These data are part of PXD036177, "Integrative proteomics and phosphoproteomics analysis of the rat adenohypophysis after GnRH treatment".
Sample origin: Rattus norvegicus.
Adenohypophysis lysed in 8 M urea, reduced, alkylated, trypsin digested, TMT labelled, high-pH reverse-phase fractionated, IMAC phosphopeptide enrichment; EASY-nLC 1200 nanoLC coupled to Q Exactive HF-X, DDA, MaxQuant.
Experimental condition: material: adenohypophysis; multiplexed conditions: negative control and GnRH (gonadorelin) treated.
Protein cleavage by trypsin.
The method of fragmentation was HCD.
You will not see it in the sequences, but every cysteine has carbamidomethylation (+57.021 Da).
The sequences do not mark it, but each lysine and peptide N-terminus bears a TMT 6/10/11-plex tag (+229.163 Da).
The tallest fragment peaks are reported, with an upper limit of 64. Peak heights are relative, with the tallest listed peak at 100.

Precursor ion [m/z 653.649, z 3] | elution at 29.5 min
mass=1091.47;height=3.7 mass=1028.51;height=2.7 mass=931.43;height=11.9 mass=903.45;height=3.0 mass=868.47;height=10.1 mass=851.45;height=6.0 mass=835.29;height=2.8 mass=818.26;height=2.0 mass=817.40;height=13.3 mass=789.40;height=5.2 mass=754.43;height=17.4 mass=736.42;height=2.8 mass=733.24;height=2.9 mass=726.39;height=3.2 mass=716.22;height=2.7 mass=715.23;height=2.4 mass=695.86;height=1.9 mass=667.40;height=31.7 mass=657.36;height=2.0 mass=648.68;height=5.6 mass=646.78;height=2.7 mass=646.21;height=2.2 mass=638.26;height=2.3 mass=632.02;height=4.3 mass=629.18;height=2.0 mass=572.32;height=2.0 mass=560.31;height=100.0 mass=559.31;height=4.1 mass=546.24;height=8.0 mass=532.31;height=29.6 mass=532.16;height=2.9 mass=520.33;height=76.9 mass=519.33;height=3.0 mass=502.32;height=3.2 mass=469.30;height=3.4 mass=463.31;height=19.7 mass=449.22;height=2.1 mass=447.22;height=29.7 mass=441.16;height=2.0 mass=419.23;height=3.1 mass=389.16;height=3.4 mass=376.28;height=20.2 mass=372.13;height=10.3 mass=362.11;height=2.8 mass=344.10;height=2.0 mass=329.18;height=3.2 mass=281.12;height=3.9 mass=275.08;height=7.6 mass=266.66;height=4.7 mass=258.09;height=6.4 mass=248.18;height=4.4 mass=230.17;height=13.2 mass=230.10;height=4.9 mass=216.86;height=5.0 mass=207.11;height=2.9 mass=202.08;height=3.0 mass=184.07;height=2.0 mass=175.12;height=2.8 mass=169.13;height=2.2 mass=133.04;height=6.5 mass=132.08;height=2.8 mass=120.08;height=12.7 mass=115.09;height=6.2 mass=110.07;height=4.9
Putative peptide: GCIPCNCNSFGSK
Estimated confidence: confident
Not ruled out: none close
Modifications: only the fixed ones | Molecular formula: C75[13C]8H133N21[15N]2O25S3 | Calculated mass: 1957.9214 Da | Share of listed intensity explained: 82% | Observed mass: 1957.925 Da
Peaks accounted for:
mass=1091.47;height=3.7 [b7] mass=1028.51;height=2.7 [y7] mass=931.43;height=11.9 [b6] mass=903.45;height=3.0 [?] mass=868.47;height=10.1 [y6] mass=851.45;height=6.0 [y6-NH3] mass=835.29;height=2.8 [?] mass=818.26;height=2.0 [?] mass=817.40;height=13.3 [b5] mass=789.40;height=5.2 [a5] mass=754.43;height=17.4 [y5] mass=736.42;height=2.8 [y5-H2O] mass=733.24;height=2.9 [int. PCNCNS] mass=726.39;height=3.2 [?] mass=716.22;height=2.7 [?] mass=715.23;height=2.4 [?] mass=695.86;height=1.9 [?] mass=667.40;height=31.7 [y4] mass=657.36;height=2.0 [b4] mass=648.68;height=5.6 [?] mass=646.78;height=2.7 [?] mass=646.21;height=2.2 [int. PCNCN] mass=638.26;height=2.3 [?] mass=632.02;height=4.3 [?] mass=629.18;height=2.0 [?] mass=572.32;height=2.0 [?] mass=560.31;height=100.0 [b3] mass=559.31;height=4.1 [?] mass=546.24;height=8.0 [?] mass=532.31;height=29.6 [a3] mass=532.16;height=2.9 [int. PCNC] mass=520.33;height=76.9 [y3] mass=519.33;height=3.0 [?] mass=502.32;height=3.2 [y3-H2O] mass=469.30;height=3.4 [?] mass=463.31;height=19.7 [y2] mass=449.22;height=2.1 [?] mass=447.22;height=29.7 [b2] mass=441.16;height=2.0 [?] mass=419.23;height=3.1 [a2] mass=389.16;height=3.4 [?] mass=376.28;height=20.2 [y1] mass=372.13;height=10.3 [int. PCN] mass=362.11;height=2.8 [int. CNS] mass=344.10;height=2.0 [int. CNS-H2O] mass=329.18;height=3.2 [?] mass=281.12;height=3.9 [?] mass=275.08;height=7.6 [int. CN] mass=266.66;height=4.7 [?] mass=258.09;height=6.4 [int. PC] mass=248.18;height=4.4 [?] mass=230.17;height=13.2 [tag ion] mass=230.10;height=4.9 [int. PC-CO] mass=216.86;height=5.0 [?] mass=207.11;height=2.9 [?] mass=202.08;height=3.0 [int. NS] mass=184.07;height=2.0 [int. NS-H2O] mass=175.12;height=2.8 [?] mass=169.13;height=2.2 [?] mass=133.04;height=6.5 [immonium C(cam)] mass=132.08;height=2.8 [?] mass=120.08;height=12.7 [immonium F] mass=115.09;height=6.2 [?] mass=110.07;height=4.9 [?]